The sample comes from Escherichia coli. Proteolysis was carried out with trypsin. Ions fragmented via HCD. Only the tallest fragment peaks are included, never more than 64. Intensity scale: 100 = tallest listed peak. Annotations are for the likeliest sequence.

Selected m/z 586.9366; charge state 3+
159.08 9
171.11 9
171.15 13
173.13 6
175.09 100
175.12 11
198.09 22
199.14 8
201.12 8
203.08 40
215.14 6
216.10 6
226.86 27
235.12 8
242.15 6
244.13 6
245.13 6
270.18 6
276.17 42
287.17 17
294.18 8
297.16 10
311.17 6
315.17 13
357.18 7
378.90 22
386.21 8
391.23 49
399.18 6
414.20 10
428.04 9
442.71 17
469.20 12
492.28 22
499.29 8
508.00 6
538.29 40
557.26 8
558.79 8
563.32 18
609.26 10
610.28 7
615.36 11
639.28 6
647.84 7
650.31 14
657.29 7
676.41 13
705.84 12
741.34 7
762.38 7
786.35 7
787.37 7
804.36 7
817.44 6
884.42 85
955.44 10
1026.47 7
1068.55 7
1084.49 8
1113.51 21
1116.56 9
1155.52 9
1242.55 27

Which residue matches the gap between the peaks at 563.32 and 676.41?
The interval measures 113.09 and matches leucine or isoleucine (L/I), residue mass 113.08.

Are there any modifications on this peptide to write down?
Reportable modification: yes; glutathionylation on C9.

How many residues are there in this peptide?
Number of residues: 15.

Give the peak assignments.
| m/z | ion |
|---|---|
| 175.09 | a2 |
| 198.09 | internal ASG-H2O |
| 203.08 | b2 |
| 216.10 | internal ASG |
| 244.13 | internal SGV |
| 294.18 | y2 |
| 315.17 | internal ASGV |
| 391.23 | y3 |
| 492.28 | y4 |
| 563.32 | y5 |
| 676.41 | y6 |
| 1084.49 | y7 |
| 1155.52 | y8 |
| 1242.55 | y9 |

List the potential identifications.
AMASGVSAC(gsh)LATPFK
Confidence in the match: 90%

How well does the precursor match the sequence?
Computed m/z 586.9335, giving +5.3 ppm error.

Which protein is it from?
3-oxoacyl-[acyl-carrier-protein] synthase 1 (fabB, P0A953), residues 137 to 151.

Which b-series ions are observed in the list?
b2.

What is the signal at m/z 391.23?
The ion at m/z 391.23 is y3, corresponding to the last 3 residues (PFK), charge 1+.